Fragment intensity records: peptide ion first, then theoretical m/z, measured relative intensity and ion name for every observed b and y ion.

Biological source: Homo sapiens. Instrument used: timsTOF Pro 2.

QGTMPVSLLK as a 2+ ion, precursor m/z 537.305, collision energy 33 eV
```text
260.197 819 (y2)
287.135 909 (b3)
373.281 909 (y3)
460.313 505 (y4)
515.228 505 (b5)
559.381 460 (y5)
614.297 112 (b6)
656.434 999 (y6)
701.329 404 (b7)
888.522 606 (y8)
945.544 404 (y9)
```

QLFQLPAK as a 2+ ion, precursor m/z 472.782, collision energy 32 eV
```text
218.150 490 (y2)
242.150 335 (b2)
315.203 999 (y3)
389.218 367 (b3)
428.287 902 (y4)
556.345 367 (y5)
703.414 277 (y6)
816.498 309 (y7)
```

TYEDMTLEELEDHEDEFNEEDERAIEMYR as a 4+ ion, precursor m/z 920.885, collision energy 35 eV
```text
265.118 759 (b2)
394.161 893 (b3)
509.188 639 (b4)
640.228 613 (b5)
741.276 893 (b6)
854.360 120 (b7)
1120.944 999 (b18++)
1349.564 679 (y21++)
```

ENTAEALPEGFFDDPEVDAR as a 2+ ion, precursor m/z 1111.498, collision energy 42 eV
```text
345.140 590 (b3)
416.178 470 (b4)
545.220 578 (b5)
686.347 939 (y6)
729.341 867 (b7)
1210.537 999 (y10)
1267.559 975 (y11)
1493.654 638 (y13)
```

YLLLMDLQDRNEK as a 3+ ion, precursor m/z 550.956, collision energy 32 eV
```text
276.155 752 (y2)
395.196 610 (y6++)
509.252 628 (y8++)
546.299 469 (y4)
574.772 681 (y9++)
631.314 230 (y10++)
631.334 539 (b10++)
661.326 575 (y5)
687.856 310 (y11++)
688.356 999 (b11++)
789.385 521 (y6)
902.469 177 (y7)
1017.496 389 (y8)
1148.536 416 (y9)
```

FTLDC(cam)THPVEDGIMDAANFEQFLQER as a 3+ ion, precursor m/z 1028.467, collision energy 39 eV
```text
304.162 417 (y2)
432.220 893 (y3)
477.234 317 (b4)
545.304 652 (y4)
548.775 441 (y8++)
605.796 517 (y9++)
637.265 688 (b5)
641.315 535 (y10++)
658.285 464 (b11++)
676.833 452 (y11++)
686.796 482 (b12++)
692.373 905 (y5)
734.347 535 (y12++)
738.313 364 (b6)
743.338 306 (b13++)
799.867 464 (y13++)
820.431 288 (y6)
856.409 447 (y14++)
866.371 341 (b15++)
875.372 159 (b7)
901.890 435 (b16++)
937.408 999 (b17++)
942.433 118 (y16++)
949.474 676 (y7)
972.424 317 (b8)
994.430 388 (b18++)
1006.955 500 (y17++)
1067.964 429 (b19++)
1096.542 576 (y8)
1105.015 717 (y19++)
1132.485 435 (b20++)
1196.515 288 (b21++)
1200.535 147 (b10)
1210.585 511 (y9)
1270.049 123 (b22++)
1281.622 605 (y10)
1315.562 59 (b11)
1326.591 200 (b23++)
1352.659 176 (y11)
1361.597 552 (y23++)
1372.584 65 (b12)
1390.620 376 (b24++)
1418.139 212 (y24++)
1455.141 311 (b25++)
1467.686 288 (y12)
1468.663 288 (y25++)
1485.668 306 (b13)
1598.727 53 (y13)
```

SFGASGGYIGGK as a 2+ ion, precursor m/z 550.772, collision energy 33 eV
```text
261.156 466 (y3)
292.129 816 (b3)
374.240 999 (y4)
537.303 866 (y5)
594.325 416 (y6)
738.378 258 (y8)
809.415 483 (y9)
840.389 475 (b9)
866.437 208 (y10)
```

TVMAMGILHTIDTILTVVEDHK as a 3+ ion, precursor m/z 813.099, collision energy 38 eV
```text
332.164 244 (b3)
399.199 709 (y3)
403.201 470 (b4)
470.759 801 (y8++)
528.241 354 (y4)
627.310 360 (y5)
642.328 999 (b12++)
692.852 743 (b13++)
726.378 488 (y6)
810.933 337 (y14++)
817.431 197 (b8)
827.426 656 (y7)
940.510 151 (y8)
952.528 453 (y17++)
1018.048 453 (y18++)
1053.567 401 (y19++)
1053.594 192 (y9)
1119.087 226 (y20++)
1168.622 267 (b11)
1382.753 128 (y12)
```

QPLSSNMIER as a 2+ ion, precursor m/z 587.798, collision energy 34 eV
```text
627.310 999 (b6)
662.329 887 (y5)
749.361 292 (y6)
836.393 505 (y7)
949.477 819 (y8)
1046.530 561 (y9)
```

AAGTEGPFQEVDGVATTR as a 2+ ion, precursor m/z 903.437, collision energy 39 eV
```text
430.193 999 (b5)
448.251 421 (y4)
487.215 301 (b6)
547.320 795 (y5)
719.368 493 (y7)
947.479 265 (y9)
988.437 132 (b10)
1087.505 120 (b11)
```